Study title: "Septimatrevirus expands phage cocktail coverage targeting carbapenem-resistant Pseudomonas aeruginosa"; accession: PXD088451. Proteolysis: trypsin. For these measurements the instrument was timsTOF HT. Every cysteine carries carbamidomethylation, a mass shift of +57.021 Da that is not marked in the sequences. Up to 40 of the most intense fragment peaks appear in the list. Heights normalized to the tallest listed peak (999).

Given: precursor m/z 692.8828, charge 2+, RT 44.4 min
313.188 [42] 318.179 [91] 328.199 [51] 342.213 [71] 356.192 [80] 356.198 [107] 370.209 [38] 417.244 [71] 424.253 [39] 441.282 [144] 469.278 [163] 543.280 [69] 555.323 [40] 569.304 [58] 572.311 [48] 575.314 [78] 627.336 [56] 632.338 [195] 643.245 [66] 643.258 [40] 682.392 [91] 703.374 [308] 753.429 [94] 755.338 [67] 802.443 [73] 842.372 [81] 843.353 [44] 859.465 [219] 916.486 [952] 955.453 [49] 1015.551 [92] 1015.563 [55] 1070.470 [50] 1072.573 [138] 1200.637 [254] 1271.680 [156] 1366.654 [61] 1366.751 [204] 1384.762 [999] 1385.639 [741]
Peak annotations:
313.188 b4
318.179 y4
342.213 a5
370.209 b5
417.244 y5
441.282 a6
469.278 b6
572.311 y15^2+
575.314 y7
627.336 y17-18^2+
632.338 y8
682.392 b9
703.374 y9
753.429 b10
802.443 y10
859.465 y11
916.486 y12
1015.551 y13
1072.573 y14
1200.637 y16
1271.680 y17
1384.762 p
Likeliest peptide: IAGAGVGGVAGSAVGGGK
Probability correct: 99%
Close rivals: none
Modified residues: none; Elemental formula: C58H101N19O20; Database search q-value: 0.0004; Order not shown by the fragments: S12-A13, G15-K18